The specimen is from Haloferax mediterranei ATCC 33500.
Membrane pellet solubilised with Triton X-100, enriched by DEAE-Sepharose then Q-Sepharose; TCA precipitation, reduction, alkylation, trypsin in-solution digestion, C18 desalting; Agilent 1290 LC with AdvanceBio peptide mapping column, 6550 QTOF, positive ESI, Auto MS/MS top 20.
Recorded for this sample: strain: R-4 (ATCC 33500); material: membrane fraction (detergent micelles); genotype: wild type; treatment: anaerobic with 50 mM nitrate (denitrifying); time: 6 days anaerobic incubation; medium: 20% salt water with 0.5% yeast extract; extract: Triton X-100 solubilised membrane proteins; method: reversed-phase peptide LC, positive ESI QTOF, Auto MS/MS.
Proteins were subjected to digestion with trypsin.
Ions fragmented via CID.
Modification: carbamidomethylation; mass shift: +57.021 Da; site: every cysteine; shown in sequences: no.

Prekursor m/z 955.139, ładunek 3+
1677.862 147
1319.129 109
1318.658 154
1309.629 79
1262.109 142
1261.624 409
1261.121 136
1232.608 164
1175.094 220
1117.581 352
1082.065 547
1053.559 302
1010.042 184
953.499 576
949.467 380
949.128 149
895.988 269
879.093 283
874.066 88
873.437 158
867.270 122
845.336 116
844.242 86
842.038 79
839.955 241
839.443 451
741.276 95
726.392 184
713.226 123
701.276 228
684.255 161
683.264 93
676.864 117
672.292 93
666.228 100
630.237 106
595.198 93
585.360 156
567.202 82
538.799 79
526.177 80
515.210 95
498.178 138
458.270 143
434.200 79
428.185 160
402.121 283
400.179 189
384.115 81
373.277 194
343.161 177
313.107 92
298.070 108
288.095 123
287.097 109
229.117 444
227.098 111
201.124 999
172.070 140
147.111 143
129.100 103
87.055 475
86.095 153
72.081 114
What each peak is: {"immonium V": 72.081, "immonium L/I": 86.095, "immonium N": 87.055, "y_1-H2O": 129.100, "y_1": 147.111, "int. NG": 172.070, "a_2": 201.124, "b_2": 229.117, "int. NGD": 287.097, "b_3": 343.161, "y_3": 373.277, "b_4": 400.179, "b_5-NH3": 498.178, "b_5": 515.210, "y_9^2": 538.799, "y_5": 585.360, "b_6": 630.237, "y_11^2": 676.864, "b_7-H2O": 683.264, "b_7-NH3": 684.255, "b_7": 701.276, "y_12^2": 726.392, "b_8-NH3": 741.276, "y_14^2": 839.443, "b_9": 845.336, "y_24^3": 879.093, "y_15^2": 895.988, "parent-H2O^3": 949.128, "parent-NH3^3": 949.467, "y_16^2": 953.499, "y_17^2": 1010.042, "y_18^2": 1053.559, "y_19^2": 1082.065, "y_20^2": 1117.581, "y_21^2": 1175.094, "y_22^2": 1232.608, "y_23^2": 1261.121, "y_24-NH3^2": 1309.629, "y_14": 1677.862}
Peptide: DLNGDDAGSIDLPEVFETAYRPDLIK [firm]
Cleavages seen: 17 of 25
Taxon: Haloferax mediterranei
Precursor neutral mass: 2862.395 Da
Residues the ladder does not order: D1-L2, P13-E14, F16-E17, T18-R21, P22-D23